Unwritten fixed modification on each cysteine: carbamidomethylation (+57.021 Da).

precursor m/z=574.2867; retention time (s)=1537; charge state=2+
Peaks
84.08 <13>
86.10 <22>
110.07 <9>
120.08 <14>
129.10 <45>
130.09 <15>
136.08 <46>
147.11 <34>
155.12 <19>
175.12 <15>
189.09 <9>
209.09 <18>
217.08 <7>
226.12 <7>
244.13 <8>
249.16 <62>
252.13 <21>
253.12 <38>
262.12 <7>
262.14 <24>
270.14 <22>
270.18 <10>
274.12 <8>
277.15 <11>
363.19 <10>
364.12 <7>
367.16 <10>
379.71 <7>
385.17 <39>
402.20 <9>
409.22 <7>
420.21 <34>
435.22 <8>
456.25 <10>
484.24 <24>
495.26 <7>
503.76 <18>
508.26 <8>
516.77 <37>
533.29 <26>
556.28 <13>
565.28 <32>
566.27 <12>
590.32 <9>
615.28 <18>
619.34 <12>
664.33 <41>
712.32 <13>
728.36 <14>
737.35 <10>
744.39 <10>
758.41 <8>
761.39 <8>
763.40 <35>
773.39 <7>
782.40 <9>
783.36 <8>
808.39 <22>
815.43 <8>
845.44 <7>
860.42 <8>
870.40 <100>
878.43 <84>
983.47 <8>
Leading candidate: (+26.02)-DKDVMLGTDK
Confidence: fairly confident
Mods: an acetaldehyde adduct on the N-terminus | Intensity explained: 55% | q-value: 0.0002 | Neutral mass: 1146.559 Da | Order taken from the database: none
Ion assignments: 147.11 [y(1)] | 262.14 [y(2)] | 363.19 [y(3)] | 420.21 [y(4)] | 533.29 [y(5)] | 664.33 [y(6)] | 763.40 [y(7)] | 878.43 [y(8)] | 503.76 [y(9)²⁺] | 270.14 [b(2)] | 385.17 [b(3)] | 484.24 [b(4)] | 615.28 [b(5)] | 728.36 [b(6)] | 129.10 [y(1)-H2O] | 130.09 [y(1)-NH3] | 244.13 [y(2)-H2O] | 402.20 [y(4)-H2O] | 860.42 [y(8)-H2O] | 495.26 [y(9)-NH3²⁺] | 252.13 [b(2)-H2O] | 253.12 [b(2)-NH3] | 367.16 [b(3)-H2O] | 456.25 [a(4)] | 565.28 [precursor-H2O²⁺] | 189.09 [int(TD-CO)] | 217.08 [int(TD)] | 84.08 [imm(K-NH3)] | 86.10 [imm(L/I)]

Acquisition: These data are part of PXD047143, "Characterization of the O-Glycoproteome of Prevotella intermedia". This one is from Prevotella intermedia ATCC 25611 = DSM 20706. Sample details: strain: ATCC 25611. Digestion was done with trypsin. Analysis was carried out on Orbitrap Fusion Lumos.